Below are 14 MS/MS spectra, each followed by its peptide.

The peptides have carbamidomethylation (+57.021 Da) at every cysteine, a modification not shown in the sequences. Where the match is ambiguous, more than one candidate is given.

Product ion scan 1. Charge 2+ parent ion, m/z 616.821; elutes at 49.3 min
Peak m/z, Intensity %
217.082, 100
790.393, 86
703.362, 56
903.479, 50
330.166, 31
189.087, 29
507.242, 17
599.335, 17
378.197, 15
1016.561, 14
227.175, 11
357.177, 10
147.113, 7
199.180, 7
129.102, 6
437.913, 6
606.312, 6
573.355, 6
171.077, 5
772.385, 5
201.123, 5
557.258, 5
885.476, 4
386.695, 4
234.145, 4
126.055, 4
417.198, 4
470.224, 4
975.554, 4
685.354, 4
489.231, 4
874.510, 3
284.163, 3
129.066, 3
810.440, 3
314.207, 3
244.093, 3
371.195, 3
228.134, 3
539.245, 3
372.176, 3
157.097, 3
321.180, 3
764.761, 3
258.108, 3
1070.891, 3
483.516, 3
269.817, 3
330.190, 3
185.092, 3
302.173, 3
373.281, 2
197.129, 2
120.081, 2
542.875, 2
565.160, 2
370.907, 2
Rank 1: SEILSPVEGSSK
How sure: high
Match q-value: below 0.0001
Measured neutral mass: 1231.627 Da
Order not fixed by the main ion series: S1-E2
Identified fragments: 217.082 is b_2; 790.393 is y_8; 703.362 is y_7; 903.479 is y_9; 330.166 is b_3; 189.087 is a_2; 507.242 is y_5; 378.197 is y_4; 1016.561 is y_10; 227.175 is internal IL; 147.113 is y_1; 199.180 is internal IL-CO; 129.102 is y_1-H2O; 606.312 is y_6; 772.385 is y_8-H2O; 201.123 is internal LS; 557.258 is internal PVEGSS; 885.476 is y_9-H2O; 386.695 is y_8-H2O^2; 234.145 is y_2; 470.224 is internal PVEGS; 685.354 is y_7-H2O; 489.231 is y_5-H2O; 284.163 is internal SPV; 314.207 is internal ILS; 157.097 is internal SP-CO; 321.180 is y_3; 185.092 is internal SP; 302.173 is a_3; 197.129 is internal PV

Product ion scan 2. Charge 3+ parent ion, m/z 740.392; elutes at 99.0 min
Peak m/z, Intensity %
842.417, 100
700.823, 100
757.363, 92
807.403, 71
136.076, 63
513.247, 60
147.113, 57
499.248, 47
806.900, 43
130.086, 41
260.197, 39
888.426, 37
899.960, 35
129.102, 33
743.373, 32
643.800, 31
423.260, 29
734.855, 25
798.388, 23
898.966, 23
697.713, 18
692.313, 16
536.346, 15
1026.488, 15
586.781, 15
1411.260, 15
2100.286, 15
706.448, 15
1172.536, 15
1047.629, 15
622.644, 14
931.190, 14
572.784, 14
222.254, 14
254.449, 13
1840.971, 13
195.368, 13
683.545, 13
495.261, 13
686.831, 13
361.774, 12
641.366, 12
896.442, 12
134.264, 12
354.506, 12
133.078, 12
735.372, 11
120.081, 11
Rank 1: ELRLECSHFNNIVALYLK
How sure: high
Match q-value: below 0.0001
Measured neutral mass: 2218.154 Da
Order not fixed by the main ion series: E1-E5, C6-S7
Identified fragments: 842.417 is b_14^2; 700.823 is b_11^2; 757.363 is b_12^2; 807.403 is b_13^2 isotope; 136.076 is Y immonium; 513.247 is b_8^2; 147.113 is y_1; 806.900 is b_13^2; 130.086 is y_1-NH3; 260.197 is y_2; 888.426 is b_7; 129.102 is y_1-H2O; 643.800 is b_10^2; 423.260 is y_3; 798.388 is b_13-NH3^2; 898.966 is b_15^2; 692.313 is b_11-NH3^2; 536.346 is y_4; 586.781 is b_9^2; 706.448 is y_6; 1047.629 is y_9; 641.366 is b_5; 120.081 is F immonium

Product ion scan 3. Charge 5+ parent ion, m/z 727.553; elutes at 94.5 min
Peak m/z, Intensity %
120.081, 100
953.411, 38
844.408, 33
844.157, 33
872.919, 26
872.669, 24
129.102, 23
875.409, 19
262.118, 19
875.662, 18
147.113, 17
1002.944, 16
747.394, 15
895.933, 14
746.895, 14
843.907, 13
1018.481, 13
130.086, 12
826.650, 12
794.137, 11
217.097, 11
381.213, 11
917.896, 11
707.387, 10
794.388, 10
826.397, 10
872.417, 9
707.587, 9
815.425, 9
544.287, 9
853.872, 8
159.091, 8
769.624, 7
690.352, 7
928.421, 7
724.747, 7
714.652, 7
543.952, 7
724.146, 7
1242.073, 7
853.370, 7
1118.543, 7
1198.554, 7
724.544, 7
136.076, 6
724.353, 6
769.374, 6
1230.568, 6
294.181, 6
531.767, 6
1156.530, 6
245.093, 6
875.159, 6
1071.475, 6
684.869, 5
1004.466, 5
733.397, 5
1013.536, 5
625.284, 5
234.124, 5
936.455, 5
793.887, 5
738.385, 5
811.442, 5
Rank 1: FNAEVHRAHIFGLHVAEYMRSLEADDEDSFK
How sure: fairly high
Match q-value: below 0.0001
Measured neutral mass: 3632.729 Da
Order not fixed by the main ion series: F1-N2, A3-H9, I10-F11, Y18-D26, E27-D28
Identified fragments: 120.081 is F immonium; 953.411 is y_16^2; 129.102 is y_1-H2O; 262.118 is b_2; 147.113 is y_1; 1002.944 is y_17^2; 747.394 is b_13^2 isotope; 746.895 is b_13^2; 130.086 is y_1-NH3; 381.213 is y_3; 917.896 is y_15^2; 815.425 is b_14^2; 544.287 is b_14^3 isotope; 853.872 is y_14^2 isotope; 690.352 is b_12^2; 714.652 is y_18^3; 543.952 is b_14^3; 724.146 is p-NH3^5; 853.370 is y_14^2; 136.076 is Y immonium; 724.353 is p-NH3^5 isotope; 294.181 is y_2; 531.767 is b_9^2; 1156.530 is y_20^2; 245.093 is b_2-NH3; 1071.475 is y_18^2; 625.284 is y_5; 234.124 is a_2; 738.385 is b_13-NH3^2

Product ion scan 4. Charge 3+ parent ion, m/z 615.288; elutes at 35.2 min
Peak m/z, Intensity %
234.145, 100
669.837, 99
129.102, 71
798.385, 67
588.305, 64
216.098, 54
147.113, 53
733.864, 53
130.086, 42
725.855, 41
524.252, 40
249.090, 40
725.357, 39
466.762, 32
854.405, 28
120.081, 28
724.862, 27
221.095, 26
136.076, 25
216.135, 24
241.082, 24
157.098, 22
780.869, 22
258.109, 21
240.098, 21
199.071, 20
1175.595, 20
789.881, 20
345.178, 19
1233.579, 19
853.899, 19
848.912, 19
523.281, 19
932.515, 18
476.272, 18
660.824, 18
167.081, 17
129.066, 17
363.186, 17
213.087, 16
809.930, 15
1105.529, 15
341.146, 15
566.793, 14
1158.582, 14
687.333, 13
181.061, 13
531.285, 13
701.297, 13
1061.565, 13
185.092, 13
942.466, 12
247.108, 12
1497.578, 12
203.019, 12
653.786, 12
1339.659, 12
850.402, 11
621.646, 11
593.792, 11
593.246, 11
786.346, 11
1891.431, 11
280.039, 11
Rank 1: M[Oxidation]TEQYNETRAQLESK
How sure: high
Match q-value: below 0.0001
Measured neutral mass: 1842.842 Da
Order not fixed by the main ion series: T8-Q11
Identified fragments: 234.145 is y_2; 669.837 is y_11^2; 129.102 is y_1-H2O; 798.385 is y_13^2; 588.305 is y_10^2; 147.113 is y_1; 733.864 is y_12^2; 130.086 is y_1-NH3; 725.855 is y_12-NH3^2 isotope; 249.090 is b_2; 725.357 is y_12-NH3^2; 466.762 is y_8^2; 724.862 is y_12-H2O^2; 221.095 is a_2; 136.076 is Y immonium; 216.135 is y_2-H2O; 258.109 is internal EQ; 240.098 is internal EQ-H2O; 1175.595 is y_10; 789.881 is y_13-NH3^2; 345.178 is y_3-H2O; 848.912 is y_14^2; 932.515 is y_8; 476.272 is y_4; 660.824 is y_11-H2O^2; 363.186 is y_3; 1158.582 is y_10-NH3; 531.285 is y_9^2; 1061.565 is y_9; 185.092 is b_2-CH4SO

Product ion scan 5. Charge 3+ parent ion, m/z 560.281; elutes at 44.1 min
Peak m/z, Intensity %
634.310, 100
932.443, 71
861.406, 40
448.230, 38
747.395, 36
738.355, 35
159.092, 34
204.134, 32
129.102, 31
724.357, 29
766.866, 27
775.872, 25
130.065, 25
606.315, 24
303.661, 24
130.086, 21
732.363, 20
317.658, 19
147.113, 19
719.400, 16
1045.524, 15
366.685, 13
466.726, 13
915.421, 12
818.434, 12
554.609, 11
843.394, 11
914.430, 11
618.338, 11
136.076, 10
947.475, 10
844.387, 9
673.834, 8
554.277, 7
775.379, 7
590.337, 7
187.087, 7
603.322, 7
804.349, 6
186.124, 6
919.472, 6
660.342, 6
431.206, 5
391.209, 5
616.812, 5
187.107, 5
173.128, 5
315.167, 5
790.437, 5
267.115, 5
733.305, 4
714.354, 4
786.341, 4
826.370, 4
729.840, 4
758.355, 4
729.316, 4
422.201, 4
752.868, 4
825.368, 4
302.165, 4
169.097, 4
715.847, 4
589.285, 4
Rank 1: RAYGWLAEERNEGK
How sure: high
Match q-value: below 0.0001
Measured neutral mass: 1677.821 Da
Order not fixed by the main ion series: R1-Y3
Identified fragments: 634.310 is b_5; 932.443 is y_8; 861.406 is y_7; 448.230 is b_4; 747.395 is b_6; 738.355 is b_12^2; 159.092 is W immonium; 204.134 is y_2; 129.102 is y_1-H2O; 766.866 is b_13^2; 606.315 is a_5; 130.086 is y_1-NH3; 732.363 is y_6; 317.658 is b_5^2; 147.113 is y_1; 719.400 is a_6; 1045.524 is y_9; 366.685 is y_6^2; 466.726 is y_8^2; 915.421 is y_8-NH3; 818.434 is b_7; 554.609 is p-NH3^3; 843.394 is y_7-H2O; 914.430 is y_8-H2O; 136.076 is Y immonium; 947.475 is b_8; 844.387 is y_7-NH3; 673.834 is b_11^2; 554.277 is p-H2O^3; 603.322 is y_5; 186.124 is y_2-H2O; 919.472 is a_8; 431.206 is y_7^2; 391.209 is b_3; 616.812 is b_10^2; 187.107 is y_2-NH3; 315.167 is y_3-H2O; 790.437 is a_7; 714.354 is y_6-H2O; 729.840 is b_12-NH3^2; 758.355 is b_13-NH3^2; 422.201 is y_7-H2O^2; 752.868 is y_13-H2O^2; 302.165 is y_5^2

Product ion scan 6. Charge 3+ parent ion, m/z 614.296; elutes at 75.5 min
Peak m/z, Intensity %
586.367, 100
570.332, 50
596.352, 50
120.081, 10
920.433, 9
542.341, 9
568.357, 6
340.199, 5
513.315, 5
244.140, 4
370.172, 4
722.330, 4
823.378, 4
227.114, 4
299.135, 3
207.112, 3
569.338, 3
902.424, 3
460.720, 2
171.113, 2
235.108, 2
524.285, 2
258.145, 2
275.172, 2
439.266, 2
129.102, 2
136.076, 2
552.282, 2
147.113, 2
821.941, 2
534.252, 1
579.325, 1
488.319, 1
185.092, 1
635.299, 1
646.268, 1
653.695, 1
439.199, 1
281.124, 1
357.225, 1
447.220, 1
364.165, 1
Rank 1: FSFGIPSNAPTSTSGDQK
How sure: high
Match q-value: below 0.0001
Measured neutral mass: 1839.866 Da
Order not fixed by the main ion series: F1-S2, F3-G4, P6-A9, G15-D16
Identified fragments: 120.081 is F immonium; 920.433 is y_9; 722.330 is y_7; 823.378 is y_8; 207.112 is a_2; 902.424 is y_9-H2O; 460.720 is y_9^2; 235.108 is b_2; 524.285 is a_5; 258.145 is y_2-NH3; 275.172 is y_2; 129.102 is y_1-H2O; 552.282 is b_5; 147.113 is y_1; 534.252 is y_5; 635.299 is y_6; 439.199 is b_4; 447.220 is y_4; 364.165 is b_3-H2O

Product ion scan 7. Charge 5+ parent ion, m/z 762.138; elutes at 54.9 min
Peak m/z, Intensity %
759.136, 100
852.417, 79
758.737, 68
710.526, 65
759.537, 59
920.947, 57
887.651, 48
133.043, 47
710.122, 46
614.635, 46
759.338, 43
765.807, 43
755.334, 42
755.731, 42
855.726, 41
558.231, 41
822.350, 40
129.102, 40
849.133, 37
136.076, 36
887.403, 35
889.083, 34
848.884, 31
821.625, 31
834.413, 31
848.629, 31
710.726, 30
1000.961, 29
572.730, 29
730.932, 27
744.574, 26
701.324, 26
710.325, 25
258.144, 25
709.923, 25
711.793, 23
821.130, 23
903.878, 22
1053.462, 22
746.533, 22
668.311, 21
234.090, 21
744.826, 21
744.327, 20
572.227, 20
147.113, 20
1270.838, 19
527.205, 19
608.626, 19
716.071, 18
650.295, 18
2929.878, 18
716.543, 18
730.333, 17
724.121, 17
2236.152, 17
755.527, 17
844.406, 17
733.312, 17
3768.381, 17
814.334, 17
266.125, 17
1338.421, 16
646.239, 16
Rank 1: CTHQYVCGHVCQLYCHGYDRQHLALQCSQK
How sure: fairly high
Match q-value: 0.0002
Measured neutral mass: 3805.654 Da
Order not fixed by the main ion series: C1-T2, H3-Q4, Y5-H9, C11-Q12, G17-L23, A24-L25, Q26-Q29
Identified fragments: 852.417 is y_14^2; 758.737 is p-NH3^5; 710.526 is y_28^5 3rd isotope; 920.947 is y_15^2; 133.043 is a_1; 710.122 is y_28^5 isotope; 765.807 is b_12^2; 855.726 is y_20^3; 822.350 is b_13^2; 129.102 is y_1-H2O; 136.076 is Y immonium; 834.413 is y_7; 1000.961 is y_16^2; 572.730 is b_9^2 isotope; 710.325 is y_28^5 2nd isotope; 258.144 is y_2-NH3; 709.923 is y_28^5; 903.878 is b_14^2; 234.090 is a_2; 572.227 is b_9^2; 147.113 is y_1; 527.205 is b_4; 650.295 is y_5

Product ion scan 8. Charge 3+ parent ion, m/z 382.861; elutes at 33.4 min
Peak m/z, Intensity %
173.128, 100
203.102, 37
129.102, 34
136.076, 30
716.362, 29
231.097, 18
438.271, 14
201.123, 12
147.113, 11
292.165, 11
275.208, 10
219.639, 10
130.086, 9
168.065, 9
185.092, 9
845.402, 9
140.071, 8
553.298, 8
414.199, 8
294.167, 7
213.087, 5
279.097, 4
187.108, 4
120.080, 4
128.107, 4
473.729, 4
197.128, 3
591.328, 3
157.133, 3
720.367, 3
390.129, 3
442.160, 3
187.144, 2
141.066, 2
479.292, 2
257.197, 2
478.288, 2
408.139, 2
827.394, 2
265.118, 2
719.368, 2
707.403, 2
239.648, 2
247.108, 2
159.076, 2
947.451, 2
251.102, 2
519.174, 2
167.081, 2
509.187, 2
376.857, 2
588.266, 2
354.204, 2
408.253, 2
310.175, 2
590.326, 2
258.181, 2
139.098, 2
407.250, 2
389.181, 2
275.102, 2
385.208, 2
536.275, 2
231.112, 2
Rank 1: SLTEYDYKK
How sure: high
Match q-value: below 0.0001
Measured neutral mass: 1145.561 Da
Order not fixed by the main ion series: S1-L2
Identified fragments: 173.128 is a_2; 203.102 is internal TE-CO; 129.102 is y_1-H2O; 136.076 is Y immonium; 716.362 is y_5; 231.097 is internal TE; 438.271 is y_3; 201.123 is b_2; 147.113 is y_1; 292.165 is internal YK; 275.208 is y_2; 219.639 is y_3^2; 130.086 is y_1-NH3; 845.402 is y_6; 553.298 is y_4; 414.199 is y_6-H2O^2; 213.087 is internal TE-H2O; 279.097 is internal YD; 473.729 is y_7^2; 390.129 is internal EYD-H2O; 442.160 is internal YDY; 257.197 is y_2-H2O; 408.139 is internal EYD; 827.394 is y_6-H2O; 251.102 is internal YD-CO; 509.187 is internal TEYD; 376.857 is p-H2O^3; 258.181 is y_2-NH3; 536.275 is y_4-NH3

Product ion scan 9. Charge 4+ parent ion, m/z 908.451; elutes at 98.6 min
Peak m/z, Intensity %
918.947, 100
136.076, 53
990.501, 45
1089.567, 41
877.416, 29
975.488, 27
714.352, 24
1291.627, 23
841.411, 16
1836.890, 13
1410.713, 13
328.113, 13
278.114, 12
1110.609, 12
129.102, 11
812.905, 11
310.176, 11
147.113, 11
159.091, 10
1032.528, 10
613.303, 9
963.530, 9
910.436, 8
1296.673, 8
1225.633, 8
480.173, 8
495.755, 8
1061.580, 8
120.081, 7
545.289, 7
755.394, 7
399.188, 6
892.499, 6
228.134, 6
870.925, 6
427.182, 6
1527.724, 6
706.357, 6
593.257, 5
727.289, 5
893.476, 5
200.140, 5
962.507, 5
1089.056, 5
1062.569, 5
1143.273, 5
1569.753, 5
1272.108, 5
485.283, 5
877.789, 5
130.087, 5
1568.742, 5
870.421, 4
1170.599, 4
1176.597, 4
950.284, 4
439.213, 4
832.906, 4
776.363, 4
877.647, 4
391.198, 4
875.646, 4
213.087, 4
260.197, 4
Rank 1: RSLQNDYLVSDYNLLPDDVNADFAQNRAIYK
How sure: high
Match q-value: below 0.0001
Measured neutral mass: 3629.775 Da
Order not fixed by the main ion series: R1-Q4, N5-D6, Q25-I29
Identified fragments: 918.947 is y_16^2; 136.076 is Y immonium; 990.501 is b_8; 1089.567 is b_9; 877.416 is b_7; 975.488 is y_17^2; 714.352 is b_6; 1291.627 is b_11; 841.411 is b_14^2; 1836.890 is y_16; 1410.713 is y_12; 328.113 is internal PDD; 278.114 is internal YN; 1110.609 is y_9; 129.102 is y_1-H2O; 812.905 is y_14^2; 310.176 is y_2; 147.113 is y_1; 963.530 is y_8; 910.436 is y_16-NH3^2; 1296.673 is y_11; 1225.633 is y_10; 480.173 is internal SDYN; 495.755 is b_8^2; 1061.580 is a_9; 120.081 is F immonium; 545.289 is b_9^2; 755.394 is y_13^2; 892.499 is y_7; 228.134 is internal NL; 870.925 is y_15^2 isotope; 427.182 is internal PDDV; 200.140 is internal NL-CO; 962.507 is a_8; 1089.056 is y_19^2; 1569.753 is b_13 isotope; 485.283 is b_4; 130.087 is y_1-NH3; 1568.742 is b_13; 870.421 is y_15^2; 1176.597 is b_10; 439.213 is b_7^2; 832.906 is b_14-NH3^2; 776.363 is b_13-NH3^2; 391.198 is internal YNL; 213.087 is internal PD

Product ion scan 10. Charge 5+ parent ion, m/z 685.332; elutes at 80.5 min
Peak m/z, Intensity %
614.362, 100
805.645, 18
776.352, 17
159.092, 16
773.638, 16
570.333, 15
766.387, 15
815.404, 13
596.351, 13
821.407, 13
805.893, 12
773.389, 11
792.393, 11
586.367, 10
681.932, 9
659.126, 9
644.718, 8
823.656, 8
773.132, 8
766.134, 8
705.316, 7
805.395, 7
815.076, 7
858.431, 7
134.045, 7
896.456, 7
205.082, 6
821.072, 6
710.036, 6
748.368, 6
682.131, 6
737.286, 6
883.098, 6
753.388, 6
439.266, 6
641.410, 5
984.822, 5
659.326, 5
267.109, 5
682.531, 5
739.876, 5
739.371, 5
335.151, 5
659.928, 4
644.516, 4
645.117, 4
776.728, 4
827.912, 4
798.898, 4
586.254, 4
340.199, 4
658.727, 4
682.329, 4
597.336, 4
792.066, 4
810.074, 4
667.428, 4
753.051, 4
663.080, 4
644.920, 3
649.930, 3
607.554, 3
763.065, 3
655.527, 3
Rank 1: ERSSGSTAWSDAELESRRAALLAQLHEHEAD
How sure: fairly high
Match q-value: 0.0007
Measured neutral mass: 3421.624 Da
Order not fixed by the main ion series: E1-T7, S10-L22, A23-Q24, H26-E27, H28-E29
Identified fragments: 776.352 is b_8; 159.092 is W immonium; 821.407 is y_22^3 isotope; 681.932 is p-NH3^5; 705.316 is b_7; 858.431 is b_24^3; 134.045 is y_1; 205.082 is y_2; 821.072 is y_22^3; 682.131 is p-NH3^5 isotope; 737.286 is y_6; 883.098 is y_23^3; 984.822 is b_27^3; 682.531 is p-NH3^5 3rd isotope; 586.254 is b_6-H2O; 682.329 is p-NH3^5 2nd isotope; 792.066 is b_22^3

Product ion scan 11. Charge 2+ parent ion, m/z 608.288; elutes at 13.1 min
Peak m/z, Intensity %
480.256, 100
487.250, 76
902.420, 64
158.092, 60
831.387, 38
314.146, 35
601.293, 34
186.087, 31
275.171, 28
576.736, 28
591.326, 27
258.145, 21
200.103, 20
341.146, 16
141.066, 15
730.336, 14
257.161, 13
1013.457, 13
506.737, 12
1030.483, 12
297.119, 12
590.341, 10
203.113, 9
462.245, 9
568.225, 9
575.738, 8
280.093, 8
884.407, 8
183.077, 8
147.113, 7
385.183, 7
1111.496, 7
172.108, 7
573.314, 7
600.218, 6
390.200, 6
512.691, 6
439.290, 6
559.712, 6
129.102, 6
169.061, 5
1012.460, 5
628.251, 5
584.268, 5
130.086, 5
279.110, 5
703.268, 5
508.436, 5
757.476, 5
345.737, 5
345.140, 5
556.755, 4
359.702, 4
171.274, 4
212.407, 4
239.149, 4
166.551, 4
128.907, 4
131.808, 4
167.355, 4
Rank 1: NAQATENPDQK
How sure: fairly high
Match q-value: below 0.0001
Measured neutral mass: 1214.561 Da
Order not fixed by the main ion series: N1-A2
Identified fragments: 487.250 is y_4; 902.420 is y_8; 158.092 is a_2; 831.387 is y_7; 314.146 is b_3; 601.293 is y_5; 186.087 is b_2; 275.171 is y_2; 258.145 is y_2-NH3; 200.103 is internal AQ; 341.146 is internal ENP; 730.336 is y_6; 257.161 is y_2-H2O; 1013.457 is y_9-NH3; 506.737 is y_9-H2O^2; 1030.483 is y_9; 297.119 is b_3-NH3; 884.407 is y_8-H2O; 147.113 is y_1; 385.183 is b_4; 172.108 is internal AQ-CO; 390.200 is y_3; 129.102 is y_1-H2O; 169.061 is b_2-NH3; 1012.460 is y_9-H2O; 584.268 is y_5-NH3; 130.086 is y_1-NH3; 345.140 is internal TEN

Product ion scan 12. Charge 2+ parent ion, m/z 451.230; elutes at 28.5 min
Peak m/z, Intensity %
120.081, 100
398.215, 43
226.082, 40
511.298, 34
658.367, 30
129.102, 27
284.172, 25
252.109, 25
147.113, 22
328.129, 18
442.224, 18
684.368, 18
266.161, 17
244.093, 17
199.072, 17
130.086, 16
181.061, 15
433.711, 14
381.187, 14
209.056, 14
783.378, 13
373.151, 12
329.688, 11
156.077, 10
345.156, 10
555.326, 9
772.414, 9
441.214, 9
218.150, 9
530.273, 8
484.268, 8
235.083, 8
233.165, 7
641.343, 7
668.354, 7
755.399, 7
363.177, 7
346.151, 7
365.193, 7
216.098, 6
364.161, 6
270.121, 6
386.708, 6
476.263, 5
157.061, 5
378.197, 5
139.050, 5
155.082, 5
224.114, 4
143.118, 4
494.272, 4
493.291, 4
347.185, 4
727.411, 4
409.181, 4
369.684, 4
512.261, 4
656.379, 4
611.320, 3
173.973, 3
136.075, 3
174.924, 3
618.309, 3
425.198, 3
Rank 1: ENFLNHK
How sure: high
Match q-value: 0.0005
Measured neutral mass: 900.445 Da
Order not fixed by the main ion series: none
Identified fragments: 120.081 is F immonium; 398.215 is y_3; 226.082 is b_2-H2O; 511.298 is y_4; 658.367 is y_5; 129.102 is y_1-H2O; 284.172 is y_2; 252.109 is internal NH; 147.113 is y_1; 442.224 is p-H2O^2; 266.161 is y_2-H2O; 244.093 is b_2; 130.086 is y_1-NH3; 381.187 is y_3-NH3; 373.151 is b_3-H2O; 329.688 is y_5^2; 772.414 is y_6; 641.343 is y_5-NH3; 365.193 is internal LNH; 216.098 is a_2; 386.708 is y_6^2; 378.197 is y_6-NH3^2; 224.114 is internal NH-CO; 494.272 is y_4-NH3; 493.291 is y_4-H2O; 512.261 is internal FLNH

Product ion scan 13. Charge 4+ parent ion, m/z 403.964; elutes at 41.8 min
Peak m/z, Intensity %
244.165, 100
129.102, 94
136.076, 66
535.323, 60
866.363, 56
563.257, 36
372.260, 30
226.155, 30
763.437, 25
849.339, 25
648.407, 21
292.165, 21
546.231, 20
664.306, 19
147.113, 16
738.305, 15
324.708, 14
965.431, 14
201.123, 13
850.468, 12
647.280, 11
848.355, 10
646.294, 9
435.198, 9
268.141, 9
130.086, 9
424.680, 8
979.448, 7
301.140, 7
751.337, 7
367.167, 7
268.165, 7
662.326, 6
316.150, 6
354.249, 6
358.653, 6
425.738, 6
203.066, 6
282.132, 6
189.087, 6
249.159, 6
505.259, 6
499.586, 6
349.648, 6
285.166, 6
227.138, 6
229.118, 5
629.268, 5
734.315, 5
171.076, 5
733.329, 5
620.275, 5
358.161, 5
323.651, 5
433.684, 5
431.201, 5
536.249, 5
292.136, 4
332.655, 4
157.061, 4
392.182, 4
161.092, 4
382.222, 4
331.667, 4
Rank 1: VQRYDTSDLYKPK
How sure: high
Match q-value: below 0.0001
Measured neutral mass: 1611.827 Da
Order not fixed by the main ion series: Q2-D5
Identified fragments: 244.165 is y_2; 129.102 is y_1-H2O; 136.076 is Y immonium; 535.323 is y_4; 563.257 is internal QRYD; 372.260 is y_3; 226.155 is y_2-H2O; 763.437 is y_6; 648.407 is y_5; 292.165 is internal YK; 147.113 is y_1; 324.708 is y_5^2; 965.431 is b_8; 201.123 is internal DL-CO; 850.468 is y_7; 435.198 is internal RYD; 130.086 is y_1-NH3; 268.165 is y_4^2; 662.326 is b_5; 316.150 is internal SDL; 354.249 is y_3-H2O; 425.738 is y_7^2; 203.066 is internal SD; 189.087 is internal TS; 505.259 is y_12^3; 285.166 is internal QR; 227.138 is y_2-NH3; 229.118 is internal DL; 171.076 is internal TS-H2O; 536.249 is internal RYDT; 392.182 is internal DLY; 161.092 is internal TS-CO; 382.222 is y_6^2; 331.667 is b_5^2

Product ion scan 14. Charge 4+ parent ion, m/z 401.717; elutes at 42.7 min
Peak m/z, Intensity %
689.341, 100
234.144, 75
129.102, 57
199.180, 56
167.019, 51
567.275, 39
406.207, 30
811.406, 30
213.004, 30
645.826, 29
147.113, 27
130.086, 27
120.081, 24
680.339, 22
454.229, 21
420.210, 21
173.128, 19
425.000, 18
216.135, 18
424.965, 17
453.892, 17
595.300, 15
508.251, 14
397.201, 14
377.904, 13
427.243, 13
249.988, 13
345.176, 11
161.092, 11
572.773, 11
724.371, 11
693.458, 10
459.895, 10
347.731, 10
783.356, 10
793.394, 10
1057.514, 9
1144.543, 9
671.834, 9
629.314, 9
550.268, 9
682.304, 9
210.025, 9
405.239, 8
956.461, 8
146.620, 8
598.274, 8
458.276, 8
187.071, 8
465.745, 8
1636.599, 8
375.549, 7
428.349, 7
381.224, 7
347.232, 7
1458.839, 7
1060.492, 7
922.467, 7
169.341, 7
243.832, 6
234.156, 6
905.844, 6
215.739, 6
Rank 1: IISTIRHTDFGESK
How sure: high
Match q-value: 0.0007
Measured neutral mass: 1602.839 Da
Order not fixed by the main ion series: I5-H7, G11-E12
Identified fragments: 689.341 is y_12^2; 234.144 is y_2; 129.102 is y_1-H2O; 199.180 is a_2; 567.275 is y_5; 645.826 is y_11^2; 147.113 is y_1; 130.086 is y_1-NH3; 120.081 is F immonium; 680.339 is y_12-H2O^2; 420.210 is y_4; 216.135 is y_2-H2O; 595.300 is y_10^2; 397.201 is y_10^3; 345.176 is y_3-H2O; 459.895 is y_12^3; 783.356 is y_7; 682.304 is y_6; 458.276 is internal STIR; 187.071 is internal GE

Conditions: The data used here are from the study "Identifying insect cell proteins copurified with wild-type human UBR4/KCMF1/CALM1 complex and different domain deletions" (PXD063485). The origin of the sample is Trichoplusia ni. Digestion: trypsin. MS/MS on Orbitrap Exploris 480, fragmentation by HCD.